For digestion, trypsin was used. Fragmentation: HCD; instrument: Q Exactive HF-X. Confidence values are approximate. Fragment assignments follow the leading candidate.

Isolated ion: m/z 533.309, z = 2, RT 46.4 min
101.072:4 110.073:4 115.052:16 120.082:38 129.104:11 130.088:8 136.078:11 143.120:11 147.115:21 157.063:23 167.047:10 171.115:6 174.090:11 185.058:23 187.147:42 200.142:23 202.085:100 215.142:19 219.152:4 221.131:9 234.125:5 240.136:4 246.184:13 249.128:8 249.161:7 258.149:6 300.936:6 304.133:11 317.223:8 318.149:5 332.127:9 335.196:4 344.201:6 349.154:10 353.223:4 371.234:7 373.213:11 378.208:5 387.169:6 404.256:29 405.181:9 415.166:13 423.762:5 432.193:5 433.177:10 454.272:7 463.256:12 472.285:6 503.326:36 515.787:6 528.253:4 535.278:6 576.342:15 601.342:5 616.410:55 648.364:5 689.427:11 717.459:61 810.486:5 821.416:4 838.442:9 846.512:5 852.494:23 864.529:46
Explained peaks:
- y1 +K, 147.115
- y2 +V, 246.184
- y3 +A, 317.223
- y4 +S, 404.256
- y5 +V, 503.326
- y6 +L, 616.410
- y7 +T, 717.459
- y8 +F, 864.529
- b2 +SN, 202.085
- b3 +F, 349.154
- y1-H2O, 129.104
- y1-NH3, 130.088
- y8-H2O, 846.512
- y8-H2O++, 423.762
- b2-NH3, 185.058
- b3-NH3, 332.127
- b4-H2O, 432.193
- b4-NH3, 433.177
- a2, 174.090
- int. AV-CO, 143.120
- int. AV, 171.115
- int. TL-CO, 187.147
- int. TL, 215.142
- int. FT-CO, 221.131
- int. VSA-H2O, 240.136
- int. FT, 249.128
- int. VSA, 258.149
- int. LVSA, 371.234
- imm(F), 120.082
Putative IDs:
1. SNFTLVSAVK (very high, 99%)
Modified residues: none
Theoretical neutral mass: 1064.5866 Da
Intensity explained: 67%
Bonds covered: 8 of 9
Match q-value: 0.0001
Observed mass: 1064.603 Da